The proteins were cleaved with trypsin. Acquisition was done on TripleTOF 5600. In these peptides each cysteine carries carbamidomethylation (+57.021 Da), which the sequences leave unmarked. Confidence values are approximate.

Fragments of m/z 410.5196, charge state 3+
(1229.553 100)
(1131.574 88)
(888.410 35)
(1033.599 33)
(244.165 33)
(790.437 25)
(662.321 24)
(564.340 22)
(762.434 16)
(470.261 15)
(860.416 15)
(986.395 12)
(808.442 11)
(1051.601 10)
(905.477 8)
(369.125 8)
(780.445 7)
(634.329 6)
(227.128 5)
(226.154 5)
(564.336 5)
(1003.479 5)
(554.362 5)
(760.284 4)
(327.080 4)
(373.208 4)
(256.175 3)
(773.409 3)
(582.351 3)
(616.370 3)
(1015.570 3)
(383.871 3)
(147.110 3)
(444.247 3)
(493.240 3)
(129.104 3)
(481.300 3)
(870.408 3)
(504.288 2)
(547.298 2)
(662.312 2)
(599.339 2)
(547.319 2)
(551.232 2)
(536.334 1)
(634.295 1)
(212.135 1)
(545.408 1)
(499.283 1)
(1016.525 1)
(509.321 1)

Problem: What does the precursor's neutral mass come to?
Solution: 1228.537 Da = 3 × (m/z − 1.00728).

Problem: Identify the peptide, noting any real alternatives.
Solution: RVS[Phospho]RT[Phospho]PEPK, very strong

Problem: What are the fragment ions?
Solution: 888.410 b7-H3PO4, 244.165 y2, 470.261 y4, 986.395 b7, 226.154 y2-H2O, 760.284 b5, 373.208 y3, 256.175 b2, 147.110 y1, 493.240 b8-H3PO4++, 481.300 b4-H3PO4, 662.312 b5-H3PO4

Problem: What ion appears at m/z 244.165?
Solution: The peak at m/z 244.165 comes from y2, that is, the last 2 residues (PK), charge 1+.